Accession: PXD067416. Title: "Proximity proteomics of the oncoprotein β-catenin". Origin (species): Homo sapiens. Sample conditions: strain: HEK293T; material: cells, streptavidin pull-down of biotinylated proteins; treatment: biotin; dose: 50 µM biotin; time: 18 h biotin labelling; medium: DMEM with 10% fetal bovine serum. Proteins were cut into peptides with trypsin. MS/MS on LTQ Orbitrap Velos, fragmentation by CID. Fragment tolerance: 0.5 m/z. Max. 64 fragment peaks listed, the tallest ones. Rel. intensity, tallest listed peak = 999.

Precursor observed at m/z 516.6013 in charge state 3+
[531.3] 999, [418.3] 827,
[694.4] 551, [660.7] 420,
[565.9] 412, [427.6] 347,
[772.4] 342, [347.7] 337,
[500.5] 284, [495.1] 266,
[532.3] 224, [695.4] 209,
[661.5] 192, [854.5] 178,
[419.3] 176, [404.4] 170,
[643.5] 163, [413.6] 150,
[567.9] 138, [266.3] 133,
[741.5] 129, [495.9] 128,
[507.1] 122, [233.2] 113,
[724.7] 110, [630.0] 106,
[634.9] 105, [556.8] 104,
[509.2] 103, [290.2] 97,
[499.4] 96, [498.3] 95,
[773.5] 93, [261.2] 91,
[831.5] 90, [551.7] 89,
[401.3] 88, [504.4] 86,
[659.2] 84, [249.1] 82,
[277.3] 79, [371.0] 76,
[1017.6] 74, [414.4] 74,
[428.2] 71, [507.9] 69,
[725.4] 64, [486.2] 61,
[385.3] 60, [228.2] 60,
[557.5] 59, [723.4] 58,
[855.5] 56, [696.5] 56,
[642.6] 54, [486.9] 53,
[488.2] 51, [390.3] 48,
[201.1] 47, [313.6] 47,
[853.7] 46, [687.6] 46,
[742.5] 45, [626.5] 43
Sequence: RASMTMTTHLRSR, highly likely, 95%
Calculated mass: 1546.7820 Da
Matched intensity: 40%
Cleavages seen: 5 of 12
Peak labels: [(418.3, "y3"), (531.3, "y4"), (266.3, "y4++"), (385.3, "y6++"), (551.7, "y9++"), (660.7, "y11++"), (228.2, "b2"), (390.3, "b7++"), (1017.6, "b9"), (509.2, "b9++"), (565.9, "b10++"), (401.3, "y3-NH3"), (428.2, "b4-H2O"), (556.8, "b10-H2O++"), (634.9, "b11-H2O++"), (419.3, "y3 13C"), (532.3, "y4 13C")]